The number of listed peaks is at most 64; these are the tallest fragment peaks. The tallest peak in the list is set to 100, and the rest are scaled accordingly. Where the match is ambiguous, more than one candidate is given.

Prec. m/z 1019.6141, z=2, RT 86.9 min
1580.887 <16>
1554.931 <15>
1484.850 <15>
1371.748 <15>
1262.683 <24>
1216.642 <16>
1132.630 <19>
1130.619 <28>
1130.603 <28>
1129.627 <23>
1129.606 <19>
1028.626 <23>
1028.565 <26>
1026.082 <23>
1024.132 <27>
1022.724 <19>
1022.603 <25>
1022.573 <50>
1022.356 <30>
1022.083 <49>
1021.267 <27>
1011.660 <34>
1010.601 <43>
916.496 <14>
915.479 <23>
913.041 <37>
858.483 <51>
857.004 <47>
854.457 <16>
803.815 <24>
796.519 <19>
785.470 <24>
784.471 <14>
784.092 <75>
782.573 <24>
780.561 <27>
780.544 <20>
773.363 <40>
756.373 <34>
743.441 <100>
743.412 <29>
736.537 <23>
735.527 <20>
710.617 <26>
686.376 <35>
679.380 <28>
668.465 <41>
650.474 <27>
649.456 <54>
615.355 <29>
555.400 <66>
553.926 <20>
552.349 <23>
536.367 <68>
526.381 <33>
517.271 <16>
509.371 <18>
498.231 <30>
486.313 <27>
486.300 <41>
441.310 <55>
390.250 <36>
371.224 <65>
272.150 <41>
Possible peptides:
- TILLLLLETLGDKEPTIR	very high, 99%
Elemental formula: C93H164N22O28
Mass error: +2.5 ppm
Share of listed intensity explained: 27%
Backbone bonds with an ion: 11 of 17
Protein's organism: Homo sapiens
Measured neutral mass: 2037.214 Da
Residues whose order the peaks leave open: T1-L4, P15-R18
Peaks accounted for: 441.310 b4, 486.300 y4, 615.355 y5, 649.456 b6-H2O, 686.376 y12²⁺, 743.441 y6, 780.561 b7, 858.483 y7, 915.479 y8, 1010.601 prec-H2O²⁺, 1028.565 y9, 1129.627 y10, 1371.748 y12, 1484.850 y13, 1580.887 y14-NH3

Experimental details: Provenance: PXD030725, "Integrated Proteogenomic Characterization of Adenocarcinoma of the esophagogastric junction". Sample species: Homo sapiens. The sample: material: esophagogastric junction tissue. Digest: trypsin. Instrument: autoflex.